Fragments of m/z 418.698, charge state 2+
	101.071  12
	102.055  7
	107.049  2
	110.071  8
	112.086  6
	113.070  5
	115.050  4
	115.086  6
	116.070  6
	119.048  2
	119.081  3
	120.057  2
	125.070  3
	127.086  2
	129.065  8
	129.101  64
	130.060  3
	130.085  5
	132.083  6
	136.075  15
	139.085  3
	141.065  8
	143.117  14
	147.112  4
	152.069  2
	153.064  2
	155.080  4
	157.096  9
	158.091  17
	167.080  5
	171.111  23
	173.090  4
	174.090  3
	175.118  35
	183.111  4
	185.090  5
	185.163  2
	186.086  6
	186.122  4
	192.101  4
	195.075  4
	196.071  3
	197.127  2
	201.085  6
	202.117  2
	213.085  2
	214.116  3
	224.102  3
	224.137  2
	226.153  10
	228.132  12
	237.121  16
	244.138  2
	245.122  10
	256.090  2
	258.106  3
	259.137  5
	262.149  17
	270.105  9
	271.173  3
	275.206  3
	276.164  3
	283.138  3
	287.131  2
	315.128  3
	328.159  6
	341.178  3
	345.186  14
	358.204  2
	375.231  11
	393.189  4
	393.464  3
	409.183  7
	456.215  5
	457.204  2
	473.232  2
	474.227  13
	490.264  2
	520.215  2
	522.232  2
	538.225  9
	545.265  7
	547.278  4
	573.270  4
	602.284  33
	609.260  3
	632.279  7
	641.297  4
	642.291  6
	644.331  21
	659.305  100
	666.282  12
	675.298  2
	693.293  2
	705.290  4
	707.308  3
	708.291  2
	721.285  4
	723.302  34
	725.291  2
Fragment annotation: {"Imm-E": 102.055, "Imm-R-17": 112.086, "a(2)": 143.117, "y(1)-17": 158.091, "b(2)": 171.111, "y(1)": 175.118, "GGA internal": 186.086, "b(3)": 228.132, "y(2)-18": 244.138, "y(2)-17": 245.122, "GAE internal": 258.106, "y(2)": 262.149, "GGAE internal": 315.128, "y(3)-64": 345.186, "y(3)": 409.183, "y(4)-64": 474.227, "y(4)-18": 520.215, "y(4)": 538.225, "y(5)-64": 545.265, "y(6)-64": 602.284, "y(5)": 609.260, "y(7)-64": 659.305, "y(6)": 666.282, "y(7)-18": 705.290, "y(7)": 723.302}
Putative IDs:
* LGGAEM(ox)SR	99%
Modifications: oxidation on M6; Share of listed intensity explained: 49%; Backbone bonds with an ion: 7 of 7; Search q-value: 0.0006; Source protein: Small ribosomal subunit protein uS3 (rpsC, Q9L0D4); Order taken from the database: none

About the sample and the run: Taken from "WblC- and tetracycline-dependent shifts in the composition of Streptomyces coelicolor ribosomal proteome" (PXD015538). The sample comes from Streptomyces coelicolor A3(2). The study tests whether the antibiotic-responsive transcription factor WblC (WhiB7) changes the protein composition of ribosomes during tetracycline stress in Streptomyces coelicolor. 70S ribosome fractions from untreated wild type, tetracycline-treated wild type and tetracycline-treated ΔwblC cells were compared by label-free quantitative proteomics. Experimental condition: strain: A3(2); material: 70S ribosome fraction; genotype: wild type; treatment: untreated. Cleaved with trypsin. The peptide ions were fragmented by HCD; the mass spectrometer was Q Exactive.